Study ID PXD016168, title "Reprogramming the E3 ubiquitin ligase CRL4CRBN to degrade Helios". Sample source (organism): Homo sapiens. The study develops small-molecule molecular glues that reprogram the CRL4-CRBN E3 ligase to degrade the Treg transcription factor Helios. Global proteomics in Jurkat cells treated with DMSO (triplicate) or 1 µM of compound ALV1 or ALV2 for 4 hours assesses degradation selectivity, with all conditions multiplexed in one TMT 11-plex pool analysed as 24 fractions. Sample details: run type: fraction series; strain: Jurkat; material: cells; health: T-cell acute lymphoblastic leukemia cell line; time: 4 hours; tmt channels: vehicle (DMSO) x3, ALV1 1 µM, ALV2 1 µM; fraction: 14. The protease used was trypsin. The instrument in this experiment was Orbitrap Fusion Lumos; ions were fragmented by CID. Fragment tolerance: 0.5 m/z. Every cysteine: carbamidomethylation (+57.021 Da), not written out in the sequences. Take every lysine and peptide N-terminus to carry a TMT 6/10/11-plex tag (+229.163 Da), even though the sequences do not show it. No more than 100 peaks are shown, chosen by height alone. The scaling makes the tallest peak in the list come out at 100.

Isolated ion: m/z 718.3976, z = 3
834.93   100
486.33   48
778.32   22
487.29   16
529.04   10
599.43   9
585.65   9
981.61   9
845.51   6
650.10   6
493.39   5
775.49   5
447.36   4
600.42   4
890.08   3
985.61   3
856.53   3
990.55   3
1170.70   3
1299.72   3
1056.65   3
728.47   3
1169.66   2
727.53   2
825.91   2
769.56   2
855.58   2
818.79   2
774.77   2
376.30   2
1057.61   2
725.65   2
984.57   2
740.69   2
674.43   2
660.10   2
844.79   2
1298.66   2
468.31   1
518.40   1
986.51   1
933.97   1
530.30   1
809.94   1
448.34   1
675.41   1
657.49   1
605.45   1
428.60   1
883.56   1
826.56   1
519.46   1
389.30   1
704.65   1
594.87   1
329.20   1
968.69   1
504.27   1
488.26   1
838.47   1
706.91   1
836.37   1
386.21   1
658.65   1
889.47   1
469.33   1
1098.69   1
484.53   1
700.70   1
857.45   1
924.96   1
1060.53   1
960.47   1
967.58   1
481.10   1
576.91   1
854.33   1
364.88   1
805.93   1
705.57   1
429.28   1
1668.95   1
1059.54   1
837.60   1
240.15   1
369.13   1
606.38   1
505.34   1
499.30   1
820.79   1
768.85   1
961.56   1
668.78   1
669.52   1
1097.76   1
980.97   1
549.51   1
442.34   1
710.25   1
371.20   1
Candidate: VAEQAQEALEQQLPTLR
Confidence: 99%
Elemental formula: C90[13C]4H158N25[15N]O31; Calculated monoisotopic mass: 2152.1691 Da; Matched intensity: 68%; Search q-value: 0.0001; Stretches of unproven order: V1-A5, P14-R17
Peak labels: 486.33 = y4; 487.29 = y4 iso1; 529.04 = b8^2; 585.65 = b9^2; 599.43 = y5; 600.42 = y5 iso1; 727.53 = y6; 728.47 = b5; 778.32 = b12^2; 834.93 = b13^2; 855.58 = y7; 856.53 = b6; 857.45 = b6 iso1; 985.61 = b7; 986.51 = b7 iso1; 1056.65 = b8; 1057.61 = b8 iso1; 1169.66 = b9